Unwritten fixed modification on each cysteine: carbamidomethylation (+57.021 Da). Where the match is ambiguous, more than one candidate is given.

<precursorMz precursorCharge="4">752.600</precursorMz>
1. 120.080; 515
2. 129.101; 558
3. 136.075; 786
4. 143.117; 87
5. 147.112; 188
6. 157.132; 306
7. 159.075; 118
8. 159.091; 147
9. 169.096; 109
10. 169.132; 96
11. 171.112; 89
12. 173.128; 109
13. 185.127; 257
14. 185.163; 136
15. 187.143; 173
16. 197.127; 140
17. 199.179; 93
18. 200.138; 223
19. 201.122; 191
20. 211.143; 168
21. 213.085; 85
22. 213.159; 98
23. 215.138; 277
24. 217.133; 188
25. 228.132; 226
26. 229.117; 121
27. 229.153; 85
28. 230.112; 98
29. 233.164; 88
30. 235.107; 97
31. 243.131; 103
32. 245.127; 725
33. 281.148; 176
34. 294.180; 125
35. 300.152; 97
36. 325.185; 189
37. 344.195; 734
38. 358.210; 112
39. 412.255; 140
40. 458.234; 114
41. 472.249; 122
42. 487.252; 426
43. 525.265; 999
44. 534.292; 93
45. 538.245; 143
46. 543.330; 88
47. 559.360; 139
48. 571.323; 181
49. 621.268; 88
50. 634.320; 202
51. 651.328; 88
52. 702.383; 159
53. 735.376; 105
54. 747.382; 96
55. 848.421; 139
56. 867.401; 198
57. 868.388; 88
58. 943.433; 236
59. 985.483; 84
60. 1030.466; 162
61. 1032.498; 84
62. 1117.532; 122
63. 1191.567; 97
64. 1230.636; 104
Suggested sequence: YKELPALDDELAKDCSEYDTLDEFK
Certainty: highly likely, 90%
PTMs: only the fixed ones; Monoisotopic mass: 3006.3692 Da; Explained intensity: 25%; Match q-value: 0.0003
Fragment assignments: 120.080 (Imm-F), 129.101 (y1-H2O+), 136.075 (Imm-Y), 147.112 (y1+), 294.180 (y2+), 300.152 (int ALD), 534.292 (b4+), 538.245 (y4+), 651.328 (y5+), 702.383 (b6+), 735.376 (b13-NH3++), 867.401 (y7+), 1030.466 (y8+)

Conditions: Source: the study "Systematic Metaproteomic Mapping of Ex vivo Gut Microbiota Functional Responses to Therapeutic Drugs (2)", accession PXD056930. For digestion, trypsin was used. Acquired on Orbitrap Exploris 480 with HCD.